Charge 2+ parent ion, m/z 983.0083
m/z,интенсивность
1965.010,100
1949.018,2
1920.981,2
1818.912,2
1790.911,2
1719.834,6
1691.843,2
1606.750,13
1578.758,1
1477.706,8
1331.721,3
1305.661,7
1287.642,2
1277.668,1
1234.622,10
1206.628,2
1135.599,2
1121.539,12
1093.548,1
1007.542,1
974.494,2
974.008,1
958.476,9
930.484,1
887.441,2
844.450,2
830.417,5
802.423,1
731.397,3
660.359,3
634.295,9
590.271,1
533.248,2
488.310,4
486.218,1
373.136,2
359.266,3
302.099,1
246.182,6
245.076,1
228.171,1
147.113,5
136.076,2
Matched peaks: precursor = 1965.01, b15 = 1606.75, b10 = 1121.54, b11 = 1234.62, b9 = 958.48, b5 = 634.30, b14 = 1477.71, b12 = 1305.66, y2 = 246.18, b16 = 1719.83, b7 = 830.42, y1 = 147.11, y4 = 488.31, y13 = 1331.72, y3 = 359.27, y6 = 660.36, y7 = 731.40, b8 = 887.44, Imm-Y = 136.08, precursor-NH3 2+ = 974.49, b4 = 533.25, y11 = 1135.60, a16 = 1691.84, b12-H2O = 1287.64, a17 = 1790.91, internal AGDE = 373.14, b17 = 1818.91, a11 = 1206.63, a7 = 802.42, y9 = 1007.54, internal GDE = 302.10, a10 = 1093.55, a15 = 1578.76, precursor-H2O 2+ = 974.01, a12 = 1277.67, a9 = 930.48, y2-H2O = 228.17, internal DE = 245.08
Candidates:
- [+27.9949]-RGQYTPVGAYLAGDEIVK	more likely than not, 70%

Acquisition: The material is from Sordaria macrospora. Conditions of this sample: material: mycelium; medium: Sordaria Westergaard's medium with 50 nM biotin and 40 mg/L arginine; time: 4 days growth; treatment: biotin boost 10 µM, 30 min; extract: biotin affinity purification (Strep-Tactin). The peptides come from proteins digested with trypsin. Data were collected on Q Exactive HF. Fragments with a clear isotope pattern were recalculated as singly charged ions.